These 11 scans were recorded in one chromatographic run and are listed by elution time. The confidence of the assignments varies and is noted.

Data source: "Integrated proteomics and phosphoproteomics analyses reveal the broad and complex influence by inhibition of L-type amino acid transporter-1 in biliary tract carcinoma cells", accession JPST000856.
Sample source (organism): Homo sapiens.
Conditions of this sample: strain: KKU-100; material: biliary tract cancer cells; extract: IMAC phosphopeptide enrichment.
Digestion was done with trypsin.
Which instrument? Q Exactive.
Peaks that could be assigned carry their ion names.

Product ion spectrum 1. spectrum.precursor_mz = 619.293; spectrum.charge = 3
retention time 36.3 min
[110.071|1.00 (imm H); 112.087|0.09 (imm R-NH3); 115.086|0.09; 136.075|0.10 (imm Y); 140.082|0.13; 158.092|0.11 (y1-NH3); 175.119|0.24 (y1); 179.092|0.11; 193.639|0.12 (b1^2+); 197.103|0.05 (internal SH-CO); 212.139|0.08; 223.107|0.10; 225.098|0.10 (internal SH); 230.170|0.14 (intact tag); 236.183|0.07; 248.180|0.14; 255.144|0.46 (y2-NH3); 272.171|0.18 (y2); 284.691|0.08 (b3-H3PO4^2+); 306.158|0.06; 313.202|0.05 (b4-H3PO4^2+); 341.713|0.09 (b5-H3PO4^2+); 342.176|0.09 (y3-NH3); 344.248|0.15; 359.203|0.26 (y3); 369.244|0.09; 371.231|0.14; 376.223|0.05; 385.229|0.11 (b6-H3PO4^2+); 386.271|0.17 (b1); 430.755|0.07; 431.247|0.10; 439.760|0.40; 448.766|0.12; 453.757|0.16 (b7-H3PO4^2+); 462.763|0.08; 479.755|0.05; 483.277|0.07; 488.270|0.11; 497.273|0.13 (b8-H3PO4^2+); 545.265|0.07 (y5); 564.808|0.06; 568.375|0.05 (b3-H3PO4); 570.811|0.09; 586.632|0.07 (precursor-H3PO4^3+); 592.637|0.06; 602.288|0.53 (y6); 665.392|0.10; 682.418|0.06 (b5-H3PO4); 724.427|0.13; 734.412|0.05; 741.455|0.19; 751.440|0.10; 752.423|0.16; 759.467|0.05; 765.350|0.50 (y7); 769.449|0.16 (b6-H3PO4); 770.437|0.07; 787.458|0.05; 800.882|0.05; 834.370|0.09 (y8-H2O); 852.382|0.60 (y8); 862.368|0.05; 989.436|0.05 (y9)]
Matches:
#1 [+229.1629]-RLS[+79.9663]GGSHSYGGESPR: 0.99
Formula: C71[13C]4H120N24[15N]O28P

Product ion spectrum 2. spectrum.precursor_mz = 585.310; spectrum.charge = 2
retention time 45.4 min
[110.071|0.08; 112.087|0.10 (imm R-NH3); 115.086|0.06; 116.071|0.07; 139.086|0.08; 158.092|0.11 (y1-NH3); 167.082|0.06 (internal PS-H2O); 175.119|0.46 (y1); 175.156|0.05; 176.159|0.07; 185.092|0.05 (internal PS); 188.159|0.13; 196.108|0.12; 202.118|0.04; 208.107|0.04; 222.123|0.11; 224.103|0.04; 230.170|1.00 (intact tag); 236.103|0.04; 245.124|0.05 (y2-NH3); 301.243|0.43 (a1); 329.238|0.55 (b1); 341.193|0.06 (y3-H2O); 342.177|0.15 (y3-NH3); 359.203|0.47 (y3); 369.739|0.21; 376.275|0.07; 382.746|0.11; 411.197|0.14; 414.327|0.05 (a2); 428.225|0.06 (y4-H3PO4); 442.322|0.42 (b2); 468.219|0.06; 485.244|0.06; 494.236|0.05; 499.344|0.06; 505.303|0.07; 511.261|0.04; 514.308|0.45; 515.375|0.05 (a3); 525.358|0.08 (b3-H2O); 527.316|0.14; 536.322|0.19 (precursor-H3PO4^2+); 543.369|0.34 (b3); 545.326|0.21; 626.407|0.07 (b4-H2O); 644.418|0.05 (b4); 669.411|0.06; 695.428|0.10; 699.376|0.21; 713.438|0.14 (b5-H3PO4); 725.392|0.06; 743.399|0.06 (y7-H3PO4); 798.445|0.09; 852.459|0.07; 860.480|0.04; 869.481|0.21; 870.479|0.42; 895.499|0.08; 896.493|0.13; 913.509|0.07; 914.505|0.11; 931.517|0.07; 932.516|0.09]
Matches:
#1 [+229.1629]-VLTTS[+79.9663]PSR: 0.99
Formula: C44[13C]4H86N12[15N]O18P; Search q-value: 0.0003

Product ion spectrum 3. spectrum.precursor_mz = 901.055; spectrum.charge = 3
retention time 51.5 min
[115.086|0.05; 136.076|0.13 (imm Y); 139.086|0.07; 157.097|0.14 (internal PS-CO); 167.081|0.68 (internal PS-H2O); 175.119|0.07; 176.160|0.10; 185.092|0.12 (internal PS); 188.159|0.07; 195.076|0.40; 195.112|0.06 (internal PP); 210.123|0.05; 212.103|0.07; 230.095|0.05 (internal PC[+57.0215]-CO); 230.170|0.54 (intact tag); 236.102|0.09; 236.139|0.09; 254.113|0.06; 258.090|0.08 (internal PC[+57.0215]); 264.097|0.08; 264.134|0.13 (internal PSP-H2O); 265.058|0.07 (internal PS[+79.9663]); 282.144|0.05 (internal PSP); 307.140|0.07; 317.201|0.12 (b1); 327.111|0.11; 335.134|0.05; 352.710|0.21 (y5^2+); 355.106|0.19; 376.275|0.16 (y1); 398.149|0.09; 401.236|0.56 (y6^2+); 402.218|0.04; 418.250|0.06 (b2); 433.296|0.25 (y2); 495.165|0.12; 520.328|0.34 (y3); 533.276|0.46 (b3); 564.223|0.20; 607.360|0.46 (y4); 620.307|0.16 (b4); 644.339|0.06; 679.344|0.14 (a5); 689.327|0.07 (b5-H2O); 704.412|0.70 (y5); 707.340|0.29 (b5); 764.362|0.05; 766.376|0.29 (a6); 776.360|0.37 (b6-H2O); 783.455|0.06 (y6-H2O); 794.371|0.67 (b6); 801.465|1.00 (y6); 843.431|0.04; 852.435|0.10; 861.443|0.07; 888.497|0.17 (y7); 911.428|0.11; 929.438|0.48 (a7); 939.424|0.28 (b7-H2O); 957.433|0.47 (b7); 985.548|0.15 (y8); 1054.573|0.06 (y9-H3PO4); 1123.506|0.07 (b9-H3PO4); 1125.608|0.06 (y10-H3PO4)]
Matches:
#1 [+229.1629]-STDSSSYPS[+79.9663]PC[+57.0215]AS[+79.9663]PSPPSSGK[+229.1629]: 0.99
Formula: C101[13C]8H173N25[15N]2O46P2S; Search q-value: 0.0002

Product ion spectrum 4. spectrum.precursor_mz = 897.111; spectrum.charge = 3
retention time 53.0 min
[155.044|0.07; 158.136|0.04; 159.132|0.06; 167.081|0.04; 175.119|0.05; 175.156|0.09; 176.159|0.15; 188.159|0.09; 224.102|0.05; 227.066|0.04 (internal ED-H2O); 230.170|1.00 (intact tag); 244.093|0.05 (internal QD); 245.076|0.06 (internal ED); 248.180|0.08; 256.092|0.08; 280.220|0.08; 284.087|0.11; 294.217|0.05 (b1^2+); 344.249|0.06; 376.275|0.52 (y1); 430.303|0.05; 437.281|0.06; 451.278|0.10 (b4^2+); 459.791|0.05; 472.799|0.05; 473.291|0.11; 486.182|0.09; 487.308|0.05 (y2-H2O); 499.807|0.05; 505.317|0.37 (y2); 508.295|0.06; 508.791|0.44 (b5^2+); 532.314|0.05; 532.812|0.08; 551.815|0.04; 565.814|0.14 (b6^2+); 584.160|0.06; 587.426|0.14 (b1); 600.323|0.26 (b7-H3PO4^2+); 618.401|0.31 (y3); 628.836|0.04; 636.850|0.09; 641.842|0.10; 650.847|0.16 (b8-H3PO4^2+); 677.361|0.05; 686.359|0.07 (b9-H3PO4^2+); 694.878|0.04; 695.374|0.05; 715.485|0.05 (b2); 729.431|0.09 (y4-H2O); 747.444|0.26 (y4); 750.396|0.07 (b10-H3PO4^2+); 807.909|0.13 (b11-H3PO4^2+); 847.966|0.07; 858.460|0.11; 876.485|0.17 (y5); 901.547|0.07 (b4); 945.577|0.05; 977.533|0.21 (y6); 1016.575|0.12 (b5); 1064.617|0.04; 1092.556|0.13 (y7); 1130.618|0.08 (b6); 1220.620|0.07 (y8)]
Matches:
#1 [+229.1629]-K[+229.1629]QGEDNS[+79.9663]TAQDTEELEK[+229.1629]: 0.95
Formula: C100[13C]12H185N25[15N]3O45P

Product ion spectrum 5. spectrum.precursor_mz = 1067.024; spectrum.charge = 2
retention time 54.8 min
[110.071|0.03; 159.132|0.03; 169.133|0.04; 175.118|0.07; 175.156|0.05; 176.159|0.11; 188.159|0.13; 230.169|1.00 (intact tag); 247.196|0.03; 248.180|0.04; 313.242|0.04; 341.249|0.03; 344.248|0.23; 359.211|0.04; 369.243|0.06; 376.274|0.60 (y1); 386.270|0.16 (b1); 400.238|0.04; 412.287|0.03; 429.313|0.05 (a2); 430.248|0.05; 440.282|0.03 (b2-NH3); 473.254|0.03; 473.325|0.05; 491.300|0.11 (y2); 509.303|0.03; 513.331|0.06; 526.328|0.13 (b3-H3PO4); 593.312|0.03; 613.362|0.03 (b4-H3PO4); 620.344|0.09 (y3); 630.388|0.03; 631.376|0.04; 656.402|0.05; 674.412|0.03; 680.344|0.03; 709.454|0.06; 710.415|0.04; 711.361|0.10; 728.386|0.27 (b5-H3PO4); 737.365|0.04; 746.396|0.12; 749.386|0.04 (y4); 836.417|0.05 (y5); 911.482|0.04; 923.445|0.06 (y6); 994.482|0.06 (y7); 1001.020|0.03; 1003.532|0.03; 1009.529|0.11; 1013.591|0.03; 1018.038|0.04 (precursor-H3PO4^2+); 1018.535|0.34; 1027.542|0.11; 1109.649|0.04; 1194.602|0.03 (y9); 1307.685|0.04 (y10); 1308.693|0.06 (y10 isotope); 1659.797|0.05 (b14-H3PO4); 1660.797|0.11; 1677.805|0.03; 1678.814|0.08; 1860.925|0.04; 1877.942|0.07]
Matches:
#1 [+229.1629]-RAS[+79.9663]SDLSIASSEEDK[+229.1629]: 0.40
#2 [+229.1629]-RASSDLS[+79.9663]IASSEEDK[+229.1629]: 0.35
#3 [+229.1629]-RASS[+79.9663]DLSIASSEEDK[+229.1629]: 0.25
The fragments leave the site open.

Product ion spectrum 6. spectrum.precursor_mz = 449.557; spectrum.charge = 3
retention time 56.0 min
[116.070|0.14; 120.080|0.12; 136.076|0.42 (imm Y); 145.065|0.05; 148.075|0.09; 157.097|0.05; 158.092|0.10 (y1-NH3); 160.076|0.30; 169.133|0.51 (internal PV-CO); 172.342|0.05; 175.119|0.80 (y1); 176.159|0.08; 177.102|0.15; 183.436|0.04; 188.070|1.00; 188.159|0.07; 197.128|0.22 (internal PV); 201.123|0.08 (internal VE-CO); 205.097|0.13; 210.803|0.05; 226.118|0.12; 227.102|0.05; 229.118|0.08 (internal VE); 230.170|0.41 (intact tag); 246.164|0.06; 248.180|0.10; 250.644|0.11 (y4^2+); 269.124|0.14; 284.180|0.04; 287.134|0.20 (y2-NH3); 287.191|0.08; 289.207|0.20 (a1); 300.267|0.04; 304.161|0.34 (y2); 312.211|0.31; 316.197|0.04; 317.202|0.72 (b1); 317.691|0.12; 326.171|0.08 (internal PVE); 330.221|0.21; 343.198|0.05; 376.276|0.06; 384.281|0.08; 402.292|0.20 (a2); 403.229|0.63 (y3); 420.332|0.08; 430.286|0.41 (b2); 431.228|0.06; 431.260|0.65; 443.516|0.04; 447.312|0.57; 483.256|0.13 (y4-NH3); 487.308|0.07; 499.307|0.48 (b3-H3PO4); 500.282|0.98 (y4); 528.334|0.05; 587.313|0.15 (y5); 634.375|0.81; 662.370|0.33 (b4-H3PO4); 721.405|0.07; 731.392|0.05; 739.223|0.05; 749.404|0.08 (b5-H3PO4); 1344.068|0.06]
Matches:
#1 [+229.1629]-SLS[+79.9663]YSPVER: 0.98
Formula: C53[13C]4H93N13[15N]O21P; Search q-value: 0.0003

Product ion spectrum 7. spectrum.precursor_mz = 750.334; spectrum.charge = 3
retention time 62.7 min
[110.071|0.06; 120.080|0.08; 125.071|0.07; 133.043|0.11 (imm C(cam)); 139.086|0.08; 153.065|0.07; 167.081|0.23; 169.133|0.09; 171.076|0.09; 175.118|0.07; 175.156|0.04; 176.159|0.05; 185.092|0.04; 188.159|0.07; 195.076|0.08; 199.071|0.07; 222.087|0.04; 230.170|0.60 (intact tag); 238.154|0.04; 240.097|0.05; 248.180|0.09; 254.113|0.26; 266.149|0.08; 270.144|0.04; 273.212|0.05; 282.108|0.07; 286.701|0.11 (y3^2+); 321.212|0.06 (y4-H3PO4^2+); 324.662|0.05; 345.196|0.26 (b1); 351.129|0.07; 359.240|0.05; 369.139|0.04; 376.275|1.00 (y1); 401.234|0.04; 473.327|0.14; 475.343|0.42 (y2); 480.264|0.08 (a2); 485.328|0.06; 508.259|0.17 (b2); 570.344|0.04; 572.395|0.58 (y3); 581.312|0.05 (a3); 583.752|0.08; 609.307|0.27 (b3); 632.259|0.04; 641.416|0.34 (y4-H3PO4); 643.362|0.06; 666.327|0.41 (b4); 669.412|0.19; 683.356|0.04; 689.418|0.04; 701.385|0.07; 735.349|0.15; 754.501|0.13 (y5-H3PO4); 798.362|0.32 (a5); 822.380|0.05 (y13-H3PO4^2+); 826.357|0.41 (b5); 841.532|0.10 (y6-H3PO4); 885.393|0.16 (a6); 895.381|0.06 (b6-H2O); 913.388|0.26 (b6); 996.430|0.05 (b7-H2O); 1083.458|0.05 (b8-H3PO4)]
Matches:
#1 [+229.1629]-DYTGC[+57.0215]STS[+79.9663]ESLS[+79.9663]PVK[+229.1629]: 0.65
#2 [+229.1629]-DYTGC[+57.0215]ST[+79.9663]SESLS[+79.9663]PVK[+229.1629]: 0.30
The fragments leave the site open.

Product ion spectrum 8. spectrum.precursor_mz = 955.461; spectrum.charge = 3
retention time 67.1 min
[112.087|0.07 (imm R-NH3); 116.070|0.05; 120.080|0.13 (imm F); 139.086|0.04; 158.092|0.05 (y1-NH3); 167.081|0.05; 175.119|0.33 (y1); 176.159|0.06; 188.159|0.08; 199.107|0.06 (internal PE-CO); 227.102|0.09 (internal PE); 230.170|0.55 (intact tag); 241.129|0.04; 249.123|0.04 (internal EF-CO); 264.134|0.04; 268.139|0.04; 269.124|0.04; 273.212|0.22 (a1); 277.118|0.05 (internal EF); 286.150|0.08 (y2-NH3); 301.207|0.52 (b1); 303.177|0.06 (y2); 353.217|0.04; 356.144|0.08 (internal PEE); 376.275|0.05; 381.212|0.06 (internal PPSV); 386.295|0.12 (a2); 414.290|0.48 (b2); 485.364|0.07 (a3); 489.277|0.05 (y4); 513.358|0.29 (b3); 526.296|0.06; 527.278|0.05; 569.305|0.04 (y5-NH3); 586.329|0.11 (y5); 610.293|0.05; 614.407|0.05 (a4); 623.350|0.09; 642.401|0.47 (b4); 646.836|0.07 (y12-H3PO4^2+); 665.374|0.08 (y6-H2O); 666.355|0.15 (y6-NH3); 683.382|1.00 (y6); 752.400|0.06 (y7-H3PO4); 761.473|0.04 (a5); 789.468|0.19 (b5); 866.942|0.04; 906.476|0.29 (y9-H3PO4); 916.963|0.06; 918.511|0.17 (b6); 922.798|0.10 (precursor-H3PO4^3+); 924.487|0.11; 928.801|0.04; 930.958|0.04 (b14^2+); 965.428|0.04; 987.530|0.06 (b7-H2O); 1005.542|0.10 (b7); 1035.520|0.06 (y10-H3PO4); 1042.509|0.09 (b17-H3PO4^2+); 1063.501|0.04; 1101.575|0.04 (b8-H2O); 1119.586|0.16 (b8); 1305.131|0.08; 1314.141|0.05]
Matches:
#1 [+229.1629]-ALVEFESNPEETREPGS[+79.9663]PPSVQR: 0.99
Formula: C117[13C]4H192N32[15N]O45P

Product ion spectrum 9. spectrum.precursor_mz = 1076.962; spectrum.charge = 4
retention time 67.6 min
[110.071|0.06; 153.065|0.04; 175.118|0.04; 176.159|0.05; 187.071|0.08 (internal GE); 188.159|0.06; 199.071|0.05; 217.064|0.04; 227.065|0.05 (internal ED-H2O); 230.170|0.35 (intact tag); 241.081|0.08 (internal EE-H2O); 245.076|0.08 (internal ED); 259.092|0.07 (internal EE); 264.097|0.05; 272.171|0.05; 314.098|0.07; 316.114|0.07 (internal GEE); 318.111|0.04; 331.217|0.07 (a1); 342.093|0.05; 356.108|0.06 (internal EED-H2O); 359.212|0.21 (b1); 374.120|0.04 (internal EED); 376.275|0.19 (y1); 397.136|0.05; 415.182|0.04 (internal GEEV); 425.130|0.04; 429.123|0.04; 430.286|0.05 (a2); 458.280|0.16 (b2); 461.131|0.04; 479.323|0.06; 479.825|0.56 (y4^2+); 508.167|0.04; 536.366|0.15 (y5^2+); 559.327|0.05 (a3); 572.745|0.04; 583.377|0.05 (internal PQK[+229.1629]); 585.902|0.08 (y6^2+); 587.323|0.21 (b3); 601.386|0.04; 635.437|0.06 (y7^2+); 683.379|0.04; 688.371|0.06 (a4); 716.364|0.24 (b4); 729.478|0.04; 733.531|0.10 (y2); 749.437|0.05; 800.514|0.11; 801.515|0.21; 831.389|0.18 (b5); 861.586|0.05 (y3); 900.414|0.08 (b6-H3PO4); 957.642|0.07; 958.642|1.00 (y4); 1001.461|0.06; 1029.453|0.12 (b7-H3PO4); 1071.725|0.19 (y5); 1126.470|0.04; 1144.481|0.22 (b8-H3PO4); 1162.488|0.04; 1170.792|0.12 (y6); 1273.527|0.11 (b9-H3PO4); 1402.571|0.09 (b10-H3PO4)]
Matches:
#1 [+229.1629]-EVEEDS[+79.9663]EDEEM[+15.9949]S[+79.9663]EDEEDDSSGEEVVIPQK[+229.1629]K[+229.1629]: 0.45
#2 [+229.1629]-EVEEDS[+79.9663]EDEEM[+15.9949]SEDEEDDS[+79.9663]SGEEVVIPQK[+229.1629]K[+229.1629]: 0.25
#3 [+229.1629]-EVEEDS[+79.9663]EDEEM[+15.9949]SEDEEDDSS[+79.9663]GEEVVIPQK[+229.1629]K[+229.1629]: 0.25
The fragments leave the site open.

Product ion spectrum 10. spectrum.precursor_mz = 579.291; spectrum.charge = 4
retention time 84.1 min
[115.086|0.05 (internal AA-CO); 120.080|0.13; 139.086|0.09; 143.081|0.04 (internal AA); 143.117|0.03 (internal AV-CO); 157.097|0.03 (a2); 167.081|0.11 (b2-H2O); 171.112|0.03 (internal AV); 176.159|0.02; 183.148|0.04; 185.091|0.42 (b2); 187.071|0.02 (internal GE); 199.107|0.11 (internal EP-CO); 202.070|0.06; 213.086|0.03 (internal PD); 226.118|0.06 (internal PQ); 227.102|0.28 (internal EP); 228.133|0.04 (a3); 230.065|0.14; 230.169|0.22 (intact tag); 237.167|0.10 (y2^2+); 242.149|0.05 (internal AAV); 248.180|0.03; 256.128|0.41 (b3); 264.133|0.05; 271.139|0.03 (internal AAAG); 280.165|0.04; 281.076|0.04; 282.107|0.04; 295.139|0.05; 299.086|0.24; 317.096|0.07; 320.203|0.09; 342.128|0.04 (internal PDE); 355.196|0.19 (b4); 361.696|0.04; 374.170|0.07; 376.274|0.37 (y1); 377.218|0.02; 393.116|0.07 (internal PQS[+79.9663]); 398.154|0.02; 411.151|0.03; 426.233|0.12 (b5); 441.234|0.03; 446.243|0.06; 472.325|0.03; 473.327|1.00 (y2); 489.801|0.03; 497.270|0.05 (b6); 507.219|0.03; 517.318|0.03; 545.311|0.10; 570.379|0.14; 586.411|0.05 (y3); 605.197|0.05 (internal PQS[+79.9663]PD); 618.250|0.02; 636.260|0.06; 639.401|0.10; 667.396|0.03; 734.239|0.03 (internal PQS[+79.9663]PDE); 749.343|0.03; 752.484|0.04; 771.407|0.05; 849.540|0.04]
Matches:
#1 [+42.0106]-AAAVAAAGAGEPQS[+79.9663]PDELLPK[+229.1629]: 0.90
Formula: C95[13C]4H162N24[15N]O36P; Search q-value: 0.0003

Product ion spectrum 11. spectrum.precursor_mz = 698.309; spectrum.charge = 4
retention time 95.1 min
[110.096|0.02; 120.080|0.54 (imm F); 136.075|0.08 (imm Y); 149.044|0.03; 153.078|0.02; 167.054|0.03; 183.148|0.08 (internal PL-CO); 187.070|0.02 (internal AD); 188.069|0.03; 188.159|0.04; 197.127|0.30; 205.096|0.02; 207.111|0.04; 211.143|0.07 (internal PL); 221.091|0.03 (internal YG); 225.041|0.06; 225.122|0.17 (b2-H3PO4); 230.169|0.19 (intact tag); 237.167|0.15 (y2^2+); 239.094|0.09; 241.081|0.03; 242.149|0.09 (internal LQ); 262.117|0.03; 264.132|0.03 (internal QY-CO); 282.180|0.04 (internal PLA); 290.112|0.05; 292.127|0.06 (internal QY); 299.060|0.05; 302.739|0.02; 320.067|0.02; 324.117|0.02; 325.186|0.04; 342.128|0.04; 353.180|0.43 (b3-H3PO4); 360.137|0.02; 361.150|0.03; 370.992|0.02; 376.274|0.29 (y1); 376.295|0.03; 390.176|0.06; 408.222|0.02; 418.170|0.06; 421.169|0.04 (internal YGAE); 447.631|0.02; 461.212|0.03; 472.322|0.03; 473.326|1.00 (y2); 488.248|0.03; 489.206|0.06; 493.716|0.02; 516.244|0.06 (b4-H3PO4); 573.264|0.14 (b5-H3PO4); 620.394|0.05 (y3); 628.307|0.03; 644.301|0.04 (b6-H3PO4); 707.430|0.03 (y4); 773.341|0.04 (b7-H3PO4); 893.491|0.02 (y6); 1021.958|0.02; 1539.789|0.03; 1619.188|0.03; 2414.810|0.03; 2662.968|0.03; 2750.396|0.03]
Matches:
#1 [+42.0106]-S[+79.9663]LQYGAEET[+79.9663]PLAGSYGAADSFPK[+229.1629]: 0.70
#2 [+42.0106]-S[+79.9663]LQYGAEETPLAGS[+79.9663]YGAADSFPK[+229.1629]: 0.20
#3 [+42.0106]-S[+79.9663]LQYGAEETPLAGSY[+79.9663]GAADSFPK[+229.1629]: 0.05
The fragments leave the site open.